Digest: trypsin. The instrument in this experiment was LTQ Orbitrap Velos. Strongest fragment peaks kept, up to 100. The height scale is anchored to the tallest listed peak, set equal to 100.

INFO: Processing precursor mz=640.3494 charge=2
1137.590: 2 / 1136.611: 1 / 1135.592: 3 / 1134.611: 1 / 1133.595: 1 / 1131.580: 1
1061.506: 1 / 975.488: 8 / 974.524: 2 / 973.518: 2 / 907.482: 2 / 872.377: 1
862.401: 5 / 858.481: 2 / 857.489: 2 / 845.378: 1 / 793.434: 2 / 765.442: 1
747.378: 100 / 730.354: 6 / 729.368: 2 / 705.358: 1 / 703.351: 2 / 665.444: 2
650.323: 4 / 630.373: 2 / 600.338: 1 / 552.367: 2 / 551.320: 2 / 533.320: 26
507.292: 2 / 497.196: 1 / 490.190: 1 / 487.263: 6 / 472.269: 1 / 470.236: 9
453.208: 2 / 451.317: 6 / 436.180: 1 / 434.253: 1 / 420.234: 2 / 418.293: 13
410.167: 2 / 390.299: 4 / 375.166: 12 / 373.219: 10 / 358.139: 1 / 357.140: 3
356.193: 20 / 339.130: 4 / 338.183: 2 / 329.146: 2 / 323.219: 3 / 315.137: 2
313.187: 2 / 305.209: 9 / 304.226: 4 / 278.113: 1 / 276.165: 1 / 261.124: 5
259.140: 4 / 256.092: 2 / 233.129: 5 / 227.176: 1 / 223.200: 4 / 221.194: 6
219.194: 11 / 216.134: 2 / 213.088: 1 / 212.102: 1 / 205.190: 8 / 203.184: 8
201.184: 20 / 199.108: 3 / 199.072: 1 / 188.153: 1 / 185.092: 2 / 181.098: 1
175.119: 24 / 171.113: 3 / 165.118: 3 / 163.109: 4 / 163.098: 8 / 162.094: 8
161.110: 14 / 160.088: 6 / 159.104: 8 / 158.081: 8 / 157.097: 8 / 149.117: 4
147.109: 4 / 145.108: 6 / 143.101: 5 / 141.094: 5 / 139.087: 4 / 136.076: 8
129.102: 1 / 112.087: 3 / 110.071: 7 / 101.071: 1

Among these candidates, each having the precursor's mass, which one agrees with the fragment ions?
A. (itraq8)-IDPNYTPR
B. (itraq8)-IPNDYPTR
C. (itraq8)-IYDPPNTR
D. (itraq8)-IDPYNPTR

D. Matched b and y ions per candidate: 9 for A, 6 for B, 6 for C and 12 for D.

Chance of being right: 0.99
Matched peaks:
175.12: y1
276.17: y2
373.22: y3
487.26: y4
650.32: y5
747.38: y6
862.40: y7
418.29: b1
533.32: b2
630.37: b3
793.43: b4
907.48: b5
259.14: y2-NH3
356.19: y3-NH3
470.24: y4-NH3
729.37: y6-H2O
730.35: y6-NH3
845.38: y7-NH3
390.30: a1
765.44: a4
171.11: internal-PT-CO
181.10: internal-PT-H2O
185.09: internal-DP-CO
199.11: internal-PT
212.10: internal-NP
213.09: internal-DP
233.13: internal-PY-CO
261.12: internal-PY
278.11: internal-YN
375.17: internal-PYN
490.19: internal-DPYN
112.09: Imm-R-NH3
136.08: Imm-Y
305.21: tag ion